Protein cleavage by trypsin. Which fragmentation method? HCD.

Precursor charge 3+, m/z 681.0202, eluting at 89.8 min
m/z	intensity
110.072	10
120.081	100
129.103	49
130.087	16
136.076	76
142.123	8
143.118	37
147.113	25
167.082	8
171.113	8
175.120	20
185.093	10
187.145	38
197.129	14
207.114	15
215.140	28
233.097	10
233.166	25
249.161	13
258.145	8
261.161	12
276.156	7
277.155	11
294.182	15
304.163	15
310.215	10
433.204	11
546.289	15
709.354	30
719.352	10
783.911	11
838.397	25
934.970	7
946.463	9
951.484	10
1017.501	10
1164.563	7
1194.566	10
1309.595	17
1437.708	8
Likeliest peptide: ITLYLKDDQLEYLEER
Estimated confidence: 0.99
Modifications: none | Calculated mass: 2040.0415 Da | Explained intensity: 46% | Cleavages seen: 11 of 15 | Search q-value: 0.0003 | Observed mass: 2040.039 Da
Matched peaks: 136.076: immonium Y, 175.120: y1, 187.145: a2, 197.129: b2-H2O, 215.140: b2, 249.161: int(LY-CO), 277.155: int(LY), 304.163: y2, 310.215: b3-H2O, 433.204: y3, 546.289: y4, 709.354: y5, 719.352: y11^2+, 838.397: y6, 951.484: y7, 1194.566: y9, 1309.595: y10